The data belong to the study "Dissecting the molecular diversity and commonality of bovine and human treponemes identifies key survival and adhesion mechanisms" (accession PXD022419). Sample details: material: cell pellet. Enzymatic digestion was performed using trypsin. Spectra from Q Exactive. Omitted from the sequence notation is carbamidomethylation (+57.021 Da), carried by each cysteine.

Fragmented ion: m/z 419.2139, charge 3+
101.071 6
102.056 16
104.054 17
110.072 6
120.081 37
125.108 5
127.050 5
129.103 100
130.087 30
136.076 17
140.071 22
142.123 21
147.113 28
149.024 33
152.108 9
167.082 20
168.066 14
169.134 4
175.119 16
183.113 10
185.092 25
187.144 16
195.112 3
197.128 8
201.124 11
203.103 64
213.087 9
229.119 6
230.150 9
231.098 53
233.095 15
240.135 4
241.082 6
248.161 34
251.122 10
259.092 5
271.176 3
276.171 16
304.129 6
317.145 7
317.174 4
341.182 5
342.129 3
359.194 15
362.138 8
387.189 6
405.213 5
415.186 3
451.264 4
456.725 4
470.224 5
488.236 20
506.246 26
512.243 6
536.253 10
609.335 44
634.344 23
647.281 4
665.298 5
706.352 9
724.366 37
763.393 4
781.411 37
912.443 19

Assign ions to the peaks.
y1 (147.113); y2 (248.161); y4 (506.246); y5 (634.344); y6 (781.411); y7 (912.443); y7^2+ (456.725); y1-18 (129.103); y1-17 (130.087); y2-18 (230.150); y3-18 (359.194); y4-18 (488.236); y6-18 (763.393); y8-18^2+ (512.243); b2-18 (197.128); a2 (187.144); internal TEM (362.138); internal FKE (405.213); internal EMFK (536.253); E immonium (102.056); M immonium (104.054); F immonium (120.081)

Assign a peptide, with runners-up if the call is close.
LTEMFKEETK
Assignment confidence: secure
Likely co-fragmented peptide: LDGTYIR, charge 2, m/z 419.23; its peaks: y1 (175.119); b2 (229.119); b4 (387.189); y3 (451.264); y5 (609.335); y6 (724.366)